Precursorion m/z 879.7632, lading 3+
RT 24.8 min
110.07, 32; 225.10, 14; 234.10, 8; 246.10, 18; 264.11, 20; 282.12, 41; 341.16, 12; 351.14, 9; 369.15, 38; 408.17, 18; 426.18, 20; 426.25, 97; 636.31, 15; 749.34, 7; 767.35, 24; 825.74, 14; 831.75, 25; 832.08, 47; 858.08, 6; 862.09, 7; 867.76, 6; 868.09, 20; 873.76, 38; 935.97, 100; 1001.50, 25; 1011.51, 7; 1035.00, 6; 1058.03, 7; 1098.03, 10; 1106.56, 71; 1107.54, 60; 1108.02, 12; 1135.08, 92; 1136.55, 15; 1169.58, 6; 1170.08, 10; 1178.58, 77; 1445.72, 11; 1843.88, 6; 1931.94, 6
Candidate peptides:
* GSHSGPLMPVSMQQATPSRFDGPPR [90%]
Calculated mass: 2636.2588 Da
Precursor error: +3.4 ppm
Explained intensity: 73%
Backbone bonds with an ion: 7 of 24
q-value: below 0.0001
Protein match: Fructose-1,6-bisphosphate aldolase/phosphatase (fbp, A0A1M6EZI1)
Location: 265-289
Fragment assignments:
110.07, 32 <immonium H>; 225.10, 14 <int. SH>; 234.10, 8 <?>; 246.10, 18 <?>; 264.11, 20 <b3-18>; 282.12, 41 <b3>; 341.16, 12 <?>; 351.14, 9 <b4-18>; 369.15, 38 <b4>; 408.17, 18 <b5-18>; 426.18, 20 <b5>; 426.25, 97 <y4>; 636.31, 15 <b7>; 749.34, 7 <b8-18>; 767.35, 24 <b8>; 825.74, 14 <?>; 831.75, 25 <?>; 832.08, 47 <?>; 858.08, 6 <?>; 862.09, 7 <?>; 867.76, 6 <?>; 868.09, 20 <?>; 873.76, 38 <prec-18(3+)>; 935.97, 100 <y17(2+)>; 1001.50, 25 <y18(2+)>; 1011.51, 7 <y9-17>; 1035.00, 6 <?>; 1058.03, 7 <y19(2+)>; 1098.03, 10 <?>; 1106.56, 71 <y20(2+)>; 1107.54, 60 <?>; 1108.02, 12 <?>; 1135.08, 92 <y21(2+)>; 1136.55, 15 <?>; 1169.58, 6 <y22-18(2+)>; 1170.08, 10 <y22-17(2+)>; 1178.58, 77 <y22(2+)>; 1445.72, 11 <?>; 1843.88, 6 <?>; 1931.94, 6 <b19-18>

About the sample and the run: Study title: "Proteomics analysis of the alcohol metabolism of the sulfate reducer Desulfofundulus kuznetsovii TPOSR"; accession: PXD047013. Species: Desulfofundulus sp. TPOSR. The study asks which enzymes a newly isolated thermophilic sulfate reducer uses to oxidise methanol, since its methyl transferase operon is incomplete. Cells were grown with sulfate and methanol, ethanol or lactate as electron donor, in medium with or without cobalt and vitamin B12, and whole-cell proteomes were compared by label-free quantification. The peptides result from digestion with trypsin. The spectra come from Orbitrap Exploris 480, and fragmentation was by HCD.